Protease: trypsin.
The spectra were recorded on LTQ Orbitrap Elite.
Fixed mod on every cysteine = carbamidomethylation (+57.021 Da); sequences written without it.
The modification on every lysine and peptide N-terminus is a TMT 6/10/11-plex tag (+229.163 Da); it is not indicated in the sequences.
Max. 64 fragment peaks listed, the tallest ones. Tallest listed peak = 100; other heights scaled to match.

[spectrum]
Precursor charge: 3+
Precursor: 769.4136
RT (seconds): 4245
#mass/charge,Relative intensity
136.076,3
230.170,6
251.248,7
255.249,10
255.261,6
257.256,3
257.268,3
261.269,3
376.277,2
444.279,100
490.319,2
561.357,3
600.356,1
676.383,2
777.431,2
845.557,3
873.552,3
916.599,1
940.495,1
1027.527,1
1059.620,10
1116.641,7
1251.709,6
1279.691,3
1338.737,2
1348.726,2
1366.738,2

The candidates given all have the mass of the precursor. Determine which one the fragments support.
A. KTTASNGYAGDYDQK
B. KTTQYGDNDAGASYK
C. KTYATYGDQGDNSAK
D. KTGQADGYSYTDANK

(D)
Number of matched b and y ions: 1 for A, 3 for B, 1 for C and 11 for D.

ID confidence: 99%
Peak annotations: 1059.620 is b6 | 1116.641 is b7 | 230.170 is intact tag | 873.552 is b4 | 561.357 is y3 | 845.557 is a4 | 136.076 is Imm-Y | 676.383 is y4 | 1366.738 is b9 | 777.431 is y5 | 1348.726 is b9-H2O | 1338.737 is a9 | 376.277 is y1 | 490.319 is y2 | 1027.527 is y7 | 940.495 is y6